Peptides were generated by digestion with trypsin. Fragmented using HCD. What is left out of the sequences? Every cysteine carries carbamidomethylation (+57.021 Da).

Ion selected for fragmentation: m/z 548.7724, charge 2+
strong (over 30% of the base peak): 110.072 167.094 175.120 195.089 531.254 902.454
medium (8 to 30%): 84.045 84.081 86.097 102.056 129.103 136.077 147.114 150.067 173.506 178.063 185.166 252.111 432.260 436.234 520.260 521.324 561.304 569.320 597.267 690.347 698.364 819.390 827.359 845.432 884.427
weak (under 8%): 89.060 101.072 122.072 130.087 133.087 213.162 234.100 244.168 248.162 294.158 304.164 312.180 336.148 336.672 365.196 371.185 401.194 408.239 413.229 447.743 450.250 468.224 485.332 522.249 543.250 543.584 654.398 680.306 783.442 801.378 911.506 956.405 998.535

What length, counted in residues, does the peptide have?
10 residues.

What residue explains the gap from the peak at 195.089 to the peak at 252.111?
A residue mass of 57.021, that of glycine (G), matches the observed gap of 57.022.

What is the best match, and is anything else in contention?
* GHGFEGVTHR (prob. 99%)

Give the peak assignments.
195.089 = b2, 902.454 = y8, 175.120 = y1, 167.094 = a2, 110.072 = imm H, 102.056 = imm E, 252.111 = b3, 569.320 = y5, 698.364 = y6, 84.045 = imm E-H2O, 845.432 = y7, 520.260 = y9²⁺, 413.229 = y3, 312.180 = y2, 234.100 = b3-H2O

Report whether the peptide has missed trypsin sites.
Missed sites: 0.

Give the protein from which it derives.
Large ribosomal subunit protein uL3 (RPL3, P14126), residues 223 to 232.

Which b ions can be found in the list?
b2 and b3.